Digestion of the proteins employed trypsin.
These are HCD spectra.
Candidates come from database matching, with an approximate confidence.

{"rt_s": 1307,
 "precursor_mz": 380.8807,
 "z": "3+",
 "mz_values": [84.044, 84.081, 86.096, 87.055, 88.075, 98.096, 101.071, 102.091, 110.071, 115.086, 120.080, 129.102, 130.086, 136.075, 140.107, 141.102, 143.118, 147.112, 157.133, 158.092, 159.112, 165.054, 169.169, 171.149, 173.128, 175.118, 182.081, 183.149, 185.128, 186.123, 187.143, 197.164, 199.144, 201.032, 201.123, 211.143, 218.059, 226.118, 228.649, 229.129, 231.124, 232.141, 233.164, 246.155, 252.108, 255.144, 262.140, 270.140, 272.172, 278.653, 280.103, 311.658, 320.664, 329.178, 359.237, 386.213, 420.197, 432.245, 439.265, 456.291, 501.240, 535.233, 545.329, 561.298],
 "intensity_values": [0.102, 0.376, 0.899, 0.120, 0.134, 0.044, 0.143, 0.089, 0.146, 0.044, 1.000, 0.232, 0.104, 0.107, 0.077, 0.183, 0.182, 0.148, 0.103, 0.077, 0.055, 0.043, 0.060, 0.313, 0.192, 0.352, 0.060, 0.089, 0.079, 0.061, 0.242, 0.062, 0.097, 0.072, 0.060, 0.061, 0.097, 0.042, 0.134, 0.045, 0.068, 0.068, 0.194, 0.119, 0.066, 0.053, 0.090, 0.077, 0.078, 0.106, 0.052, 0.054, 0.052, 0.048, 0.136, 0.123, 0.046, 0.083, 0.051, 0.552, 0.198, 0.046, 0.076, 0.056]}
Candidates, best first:
  KH[Carbamidomethyl]NFTPLAR: low, 60%
  [Carbamidomethyl]-KHNFTPLAR: very low, 25%
  none of these: very low, 15%
Matched peaks, assuming the first:
84.081 → immonium K-NH3
86.096 → immonium L/I
87.055 → immonium N
110.071 → immonium H
120.080 → immonium F
158.092 → y1-NH3
175.118 → y1
228.649 → y4²⁺
229.129 → y2-NH3
246.155 → y2
359.237 → y3
420.197 → b3-NH3
439.265 → y4-NH3
456.291 → y4